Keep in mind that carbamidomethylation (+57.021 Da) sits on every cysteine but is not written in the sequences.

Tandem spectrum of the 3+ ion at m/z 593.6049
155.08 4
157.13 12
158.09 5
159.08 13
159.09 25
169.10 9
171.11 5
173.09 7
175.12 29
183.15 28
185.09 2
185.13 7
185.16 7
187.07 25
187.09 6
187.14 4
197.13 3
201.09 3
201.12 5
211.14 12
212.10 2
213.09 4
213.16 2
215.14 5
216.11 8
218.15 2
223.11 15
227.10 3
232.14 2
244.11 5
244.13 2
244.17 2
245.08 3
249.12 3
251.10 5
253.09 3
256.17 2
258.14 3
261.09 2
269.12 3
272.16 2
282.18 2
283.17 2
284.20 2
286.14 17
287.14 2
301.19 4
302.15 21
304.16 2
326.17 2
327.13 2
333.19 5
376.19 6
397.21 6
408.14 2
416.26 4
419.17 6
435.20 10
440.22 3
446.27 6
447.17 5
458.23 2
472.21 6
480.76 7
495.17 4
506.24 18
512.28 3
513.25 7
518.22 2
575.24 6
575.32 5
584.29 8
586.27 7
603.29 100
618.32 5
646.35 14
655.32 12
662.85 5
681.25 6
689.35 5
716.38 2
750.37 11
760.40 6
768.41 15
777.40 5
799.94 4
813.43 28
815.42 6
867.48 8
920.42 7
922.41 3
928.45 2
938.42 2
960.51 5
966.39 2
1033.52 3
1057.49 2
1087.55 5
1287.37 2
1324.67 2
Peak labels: y1 at 175.12 | y2 at 304.16 | y3 at 435.20 | y4 at 506.24 | y5 at 603.29 | y5²⁺ at 302.15 | y6 at 716.38 | y7 at 813.43 | y8 at 928.45 | y9 at 1057.49 | b2 at 187.07 | b3 at 286.14 | b4 at 472.21 | b8 at 966.39 | y1-NH3 at 158.09 | y2-NH3 at 287.14 | y5-NH3 at 586.27 | a2 at 159.08 | a3 at 258.14 | internal PA at 169.10 | internal AV at 171.11 | internal PL-CO at 183.15 | internal DP-CO at 185.09 | internal PL at 211.14 | internal DP at 213.09 | internal SY-CO at 223.11 | internal ED at 245.08 | internal SY at 251.10 | internal ME at 261.09 | internal LPA at 282.18 | internal DPL at 326.17 | internal YED at 408.14 | internal SYED at 495.17 | imm(W) at 159.09
Assignment: DAVWSYEDPLPAMER - very strong, 99%
Mass error: -3.0 ppm; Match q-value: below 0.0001; Protein match: DUF427 domain-containing protein (SPO2858, Q5LPJ0); Order not shown by the fragments: D1-A2, S5-Y6
Probable second peptide in the scan: TAADVDAVICAASNLER, charge 3, m/z 592.62; its peaks: b2 at 173.09 | b3 at 244.13 | b5 at 458.23 | y5 at 618.32 | y6 at 689.35 | y7 at 760.40 | y8 at 920.42

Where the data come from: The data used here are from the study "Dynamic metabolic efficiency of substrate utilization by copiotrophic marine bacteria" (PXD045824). Species listed for the study: Alteromonas macleodii and Ruegeria pomeroyi DSS-3. The digesting enzyme was trypsin. For these measurements the instrument was Orbitrap Fusion.